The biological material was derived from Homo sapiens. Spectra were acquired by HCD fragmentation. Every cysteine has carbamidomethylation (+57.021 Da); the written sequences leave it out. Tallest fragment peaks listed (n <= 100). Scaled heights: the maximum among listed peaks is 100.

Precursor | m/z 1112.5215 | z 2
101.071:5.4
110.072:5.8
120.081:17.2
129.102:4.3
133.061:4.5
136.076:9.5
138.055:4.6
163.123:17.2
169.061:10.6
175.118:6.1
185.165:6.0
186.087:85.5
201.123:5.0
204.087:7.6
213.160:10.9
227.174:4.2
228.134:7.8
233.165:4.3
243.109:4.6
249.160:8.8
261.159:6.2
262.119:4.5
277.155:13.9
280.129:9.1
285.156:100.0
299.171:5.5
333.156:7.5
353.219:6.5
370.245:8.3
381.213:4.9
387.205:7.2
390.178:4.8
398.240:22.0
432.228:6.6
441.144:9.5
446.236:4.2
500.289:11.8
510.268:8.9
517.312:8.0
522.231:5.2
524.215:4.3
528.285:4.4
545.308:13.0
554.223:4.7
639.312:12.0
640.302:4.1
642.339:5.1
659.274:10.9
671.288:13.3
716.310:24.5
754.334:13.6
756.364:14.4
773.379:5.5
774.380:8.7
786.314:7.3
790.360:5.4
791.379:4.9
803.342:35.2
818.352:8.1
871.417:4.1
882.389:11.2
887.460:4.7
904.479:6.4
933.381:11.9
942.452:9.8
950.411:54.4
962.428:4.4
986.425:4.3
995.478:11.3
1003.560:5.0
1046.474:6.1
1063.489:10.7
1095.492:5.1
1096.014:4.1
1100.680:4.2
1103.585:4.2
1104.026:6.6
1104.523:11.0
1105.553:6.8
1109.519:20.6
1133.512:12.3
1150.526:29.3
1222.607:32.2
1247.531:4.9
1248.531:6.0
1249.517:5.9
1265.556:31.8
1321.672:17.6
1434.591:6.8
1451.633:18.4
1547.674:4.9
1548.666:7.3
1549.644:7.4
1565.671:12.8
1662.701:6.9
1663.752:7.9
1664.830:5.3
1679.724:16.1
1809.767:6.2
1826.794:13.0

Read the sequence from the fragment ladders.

A neutral mass of 2223.028 Da follows from the precursor at m/z 1112.5215 with charge 2+.

The y series is read from the C-terminus and starts from water plus a proton (19.018):
y1 133.061: +114.043 = N
y2 280.129: +147.068 = F
y ion 522.231: +242.102 = a gap consistent with N + Q
y ion 716.310: +194.079 = a gap consistent with G + H
y ion 803.342: +87.032 = S
y ion 950.411: +147.069 = F
y ion 1063.489: +113.078 = L/I
y ion 1150.526: +87.037 = S
y ion 1265.556: +115.030 = D
y ion 1451.633: +186.077 = W
y ion 1565.671: +114.038 = N
y ion 1679.724: +114.053 = N
y ion 1826.794: +147.070 = F
Subtracting the last y ion from MH+: 397.24 = residues not identified by this step

The b-ion series, read from the N-terminus, with a start of 1.007 (one proton):
b2 186.087: +185.080 = a gap consistent with A + N, or G + Q
b3 285.156: +99.069 = V
b4 398.240: +113.084 = L/I
b5 545.308: +147.068 = F

Reading, N- to C-terminus: (185.080 Da)VLFNNWDSLFS(194.079 Da)(242.102 Da)FN (unresolved stretches are given as masses). Any L could be I.

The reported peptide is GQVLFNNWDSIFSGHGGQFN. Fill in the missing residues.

GQ weighs 185.080, for the gap of 185.080.
GH weighs 194.080, for the gap of 194.079.
GGQ weighs 242.102, for the gap of 242.102.
Peptide mass: 2223.013 Da (calculated).

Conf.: firm, 99%
Labelled peaks: Q immonium at 101.07; H immonium at 110.07; F immonium at 120.08; y1 at 133.06; b2-NH3 at 169.06; int(VL-CO) at 185.17; b2 at 186.09; int(SI) at 201.12; int(VL) at 213.16; int(QV) at 228.13; int(LF-CO) at 233.17; int(GGQ) at 243.11; int(LF) at 261.16; y2-H2O at 262.12; y2 at 280.13; b3 at 285.16; int(GQF) at 333.16; a4 at 370.25; b4-NH3 at 381.21; y3-H2O at 390.18; b4 at 398.24; a5 at 517.31; y5 at 522.23; b5-NH3 at 528.29; b5 at 545.31; y7 at 716.31; b7-NH3 at 756.36; y8-NH3 at 786.31; y8 at 803.34; y9-NH3 at 933.38; b8-NH3 at 942.45; y9 at 950.41; y10 at 1063.49; y11 at 1150.53; y12-NH3 at 1248.53; y12 at 1265.56; y13 at 1451.63; y14-H2O at 1547.67; y14-H2O 13C at 1548.67; y14 at 1565.67; y15-NH3 at 1662.70; y15 at 1679.72; y16-NH3 at 1809.77; y16 at 1826.79